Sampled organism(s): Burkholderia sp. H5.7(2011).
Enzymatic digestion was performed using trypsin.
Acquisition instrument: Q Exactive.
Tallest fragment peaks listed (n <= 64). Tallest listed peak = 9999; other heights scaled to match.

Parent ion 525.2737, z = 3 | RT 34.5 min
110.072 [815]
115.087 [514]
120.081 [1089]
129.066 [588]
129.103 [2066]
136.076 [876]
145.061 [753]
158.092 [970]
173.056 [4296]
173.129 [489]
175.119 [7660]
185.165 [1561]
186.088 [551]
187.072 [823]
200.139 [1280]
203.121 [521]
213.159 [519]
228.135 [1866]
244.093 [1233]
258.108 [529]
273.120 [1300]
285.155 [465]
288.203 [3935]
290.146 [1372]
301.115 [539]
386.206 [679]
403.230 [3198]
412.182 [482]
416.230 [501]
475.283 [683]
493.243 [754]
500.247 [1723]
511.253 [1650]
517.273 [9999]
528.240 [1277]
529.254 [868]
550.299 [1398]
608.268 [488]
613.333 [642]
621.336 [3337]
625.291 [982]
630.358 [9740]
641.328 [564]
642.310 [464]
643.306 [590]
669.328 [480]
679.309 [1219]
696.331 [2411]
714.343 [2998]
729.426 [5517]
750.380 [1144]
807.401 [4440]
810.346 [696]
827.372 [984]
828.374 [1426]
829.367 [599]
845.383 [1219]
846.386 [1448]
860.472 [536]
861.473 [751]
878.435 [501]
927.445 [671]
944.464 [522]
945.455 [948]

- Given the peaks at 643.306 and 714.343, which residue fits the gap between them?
  Gap of 71.037 observed, consistent with residue mass 71.037 for alanine (A).

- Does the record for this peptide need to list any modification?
  No modification to report.

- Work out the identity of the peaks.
  517.273  y4
630.358  y5
175.119  y1
729.426  y6
173.056  int. GD
403.230  y3
714.343  b7
696.331  b7-H2O
228.135  int. IN
500.247  y4-NH3
511.253  b5-H2O
185.165  int. VI-CO
290.146  y2
273.120  y2-NH3
200.139  int. IN-CO
845.383  b8
827.372  b8-H2O
625.291  b6-H2O
158.092  y1-NH3
187.072  b2
145.061  int. GD-CO
386.206  y3-NH3
613.333  y5-NH3
643.306  b6
186.088  int. NA
860.472  y7
213.159  int. VI
412.182  b4-H2O
285.155  int. VNA

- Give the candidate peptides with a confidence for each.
  EGDKVNAMVINIDR
Probability: 99%

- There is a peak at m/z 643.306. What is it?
  The signal at m/z 643.306 is annotated b6: the first 6 residues (EGDKVN), charge 1+.